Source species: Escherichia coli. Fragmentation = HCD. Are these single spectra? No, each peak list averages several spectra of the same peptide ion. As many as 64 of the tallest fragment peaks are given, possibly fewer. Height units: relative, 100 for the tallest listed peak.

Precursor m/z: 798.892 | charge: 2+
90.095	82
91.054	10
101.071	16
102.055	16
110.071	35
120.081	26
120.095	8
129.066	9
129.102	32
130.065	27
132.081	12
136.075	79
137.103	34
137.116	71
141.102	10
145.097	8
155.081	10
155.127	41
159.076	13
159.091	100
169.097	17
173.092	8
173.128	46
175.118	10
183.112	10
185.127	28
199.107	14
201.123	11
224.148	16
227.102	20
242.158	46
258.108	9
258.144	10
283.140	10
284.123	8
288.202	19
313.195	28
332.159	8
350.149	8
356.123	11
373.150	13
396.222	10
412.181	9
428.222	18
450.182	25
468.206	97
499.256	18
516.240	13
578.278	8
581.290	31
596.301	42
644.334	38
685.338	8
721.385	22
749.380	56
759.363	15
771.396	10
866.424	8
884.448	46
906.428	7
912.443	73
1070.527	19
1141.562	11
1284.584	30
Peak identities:
immonium E 102.055
immonium Y 136.075
y1-H2O+ 137.116
int PA-CO 141.102
y1+ 155.127
int AS 159.076
immonium W 159.091
int PA 169.097
y2-H2O+ 224.148
y2+ 242.158
int ADA 258.108
y3+ 313.195
int PAY 332.159
int YW 350.149
int WAD 373.150
y4+ 428.222
b4+ 468.206
y5+ 499.256
b5+ 581.290
y6+ 685.338
a7+ 721.385
b7+ 749.380
a8+ 884.448
b8+ 912.443
b11+ 1284.584
Proposed peptide: R(+10.01)EGDLPAYWADASK(+8.01)
Match confidence: 99%
Competing matches: none found
Mods: a heavy SILAC label on R1 and a heavy SILAC label on K14
Monoisotopic mass: 1595.7699 Da
Share of listed intensity explained: 54%
Backbone bonds with an ion: 9 of 13
Order not shown by the fragments: R1-D4, P6-A7